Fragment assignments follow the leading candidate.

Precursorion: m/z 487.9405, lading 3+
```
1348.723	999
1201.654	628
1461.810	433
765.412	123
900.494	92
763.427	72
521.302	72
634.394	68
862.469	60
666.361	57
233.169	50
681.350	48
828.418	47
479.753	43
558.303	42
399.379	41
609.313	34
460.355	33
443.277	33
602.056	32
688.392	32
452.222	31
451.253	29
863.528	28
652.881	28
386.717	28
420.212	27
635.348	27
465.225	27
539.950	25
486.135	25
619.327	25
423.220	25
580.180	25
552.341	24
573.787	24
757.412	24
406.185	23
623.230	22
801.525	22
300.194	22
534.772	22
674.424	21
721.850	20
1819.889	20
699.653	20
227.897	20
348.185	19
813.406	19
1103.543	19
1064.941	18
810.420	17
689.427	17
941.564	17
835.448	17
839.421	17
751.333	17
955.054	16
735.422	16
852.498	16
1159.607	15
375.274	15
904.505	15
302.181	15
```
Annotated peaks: a(2) (233.169) | b(3) (348.185) | y(5) (521.302) | y(6) (634.394) | y(11)-NH3++ (666.361) | y(7) (763.427) | b(6)-H2O (810.420) | b(6) (828.418) | y(8) (900.494) | b(9) (1159.607) | y(10) (1201.654) | y(11) (1348.723) | parent (1461.810)
Putative peptide: LFSK[hydroxyisobutyryl]HELFAGVK, probability 0.85
PTMs: hydroxyisobutyrylation on K4
Calculated monoisotopic mass: 1460.8028 Da
Mass error: -2.1 ppm
Backbone bonds with an ion: 8 of 11
From protein: Phenylalanine--tRNA ligase, mitochondrial (Fars2, Q99M01)
Observed mass: 1460.800 Da
Residues whose order the peaks leave open: F8-A9, G10-K12

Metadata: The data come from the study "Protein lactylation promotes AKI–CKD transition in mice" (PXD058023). Sample organism: Mus musculus. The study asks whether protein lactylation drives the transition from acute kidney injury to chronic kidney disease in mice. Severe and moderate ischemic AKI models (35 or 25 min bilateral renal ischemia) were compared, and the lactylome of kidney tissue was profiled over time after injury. Recorded for this sample: material: kidney. The protein sample was treated with trypsin for digestion. The data come from timsTOF Pro. Fragments with a clear isotope pattern were recalculated as singly charged ions.